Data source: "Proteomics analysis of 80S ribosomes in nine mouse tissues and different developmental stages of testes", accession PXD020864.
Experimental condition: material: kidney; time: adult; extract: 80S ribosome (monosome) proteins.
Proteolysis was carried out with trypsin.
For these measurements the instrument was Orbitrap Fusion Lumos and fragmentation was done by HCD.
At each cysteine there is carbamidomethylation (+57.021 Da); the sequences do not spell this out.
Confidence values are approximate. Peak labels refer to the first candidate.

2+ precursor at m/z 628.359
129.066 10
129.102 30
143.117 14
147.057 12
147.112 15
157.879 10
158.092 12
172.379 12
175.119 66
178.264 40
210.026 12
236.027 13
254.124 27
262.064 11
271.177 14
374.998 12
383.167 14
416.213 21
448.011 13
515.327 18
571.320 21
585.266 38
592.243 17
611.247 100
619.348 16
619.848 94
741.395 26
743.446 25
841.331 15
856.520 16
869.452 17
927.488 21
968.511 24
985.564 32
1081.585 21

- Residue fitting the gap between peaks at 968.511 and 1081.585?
  The residue mass of leucine or isoleucine (L/I) is 113.084, which matches the gap of 113.074.

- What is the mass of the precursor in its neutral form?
  With 1.00728 as the proton mass, (m/z − 1.00728) × 2 = 1254.703 Da.

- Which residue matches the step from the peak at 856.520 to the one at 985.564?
  Difference 129.044, in line with glutamate (E) (residue mass 129.043).

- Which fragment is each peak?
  {"619.848": "prec-NH3 2+", "175.119": "y1", "985.564": "y8", "254.124": "b2-NH3", "741.395": "b6", "743.446": "y6", "968.511": "b8", "1081.585": "b9", "515.327": "y4", "869.452": "b7", "619.348": "prec-H2O 2+", "856.520": "y7", "383.167": "b3-NH3", "271.177": "y2-NH3", "158.092": "y1-NH3"}

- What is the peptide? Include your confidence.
  1) NREIVEQVIR: 0.99

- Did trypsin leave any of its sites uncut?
  The enzyme failed to cut after R2, giving a count of 1.

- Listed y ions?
  y1, y4, y6, y7 and y8.